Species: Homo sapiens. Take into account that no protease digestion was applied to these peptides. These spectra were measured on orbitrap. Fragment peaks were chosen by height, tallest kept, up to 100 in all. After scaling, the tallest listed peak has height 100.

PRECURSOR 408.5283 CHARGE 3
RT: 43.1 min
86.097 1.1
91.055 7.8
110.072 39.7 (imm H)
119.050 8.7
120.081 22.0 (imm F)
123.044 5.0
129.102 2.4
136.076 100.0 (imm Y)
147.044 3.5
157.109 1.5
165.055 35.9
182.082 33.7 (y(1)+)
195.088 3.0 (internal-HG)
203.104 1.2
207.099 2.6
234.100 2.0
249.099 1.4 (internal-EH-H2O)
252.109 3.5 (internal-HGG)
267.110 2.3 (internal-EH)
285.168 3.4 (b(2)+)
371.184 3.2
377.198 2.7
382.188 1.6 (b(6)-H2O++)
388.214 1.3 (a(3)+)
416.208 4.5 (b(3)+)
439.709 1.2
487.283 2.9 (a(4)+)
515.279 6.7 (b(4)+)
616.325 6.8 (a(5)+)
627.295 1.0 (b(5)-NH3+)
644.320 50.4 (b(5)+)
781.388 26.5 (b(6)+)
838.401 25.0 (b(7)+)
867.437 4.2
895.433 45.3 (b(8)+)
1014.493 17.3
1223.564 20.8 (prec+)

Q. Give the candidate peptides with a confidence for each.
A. RQMVEHGGFY
How sure: 99%

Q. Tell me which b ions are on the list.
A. b2, b3, b4, b5, b6, b7 and b8.

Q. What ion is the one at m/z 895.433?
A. At m/z 895.433: b(8)+, corresponding to the first 8 residues (RQMVEHGG), charge 1+.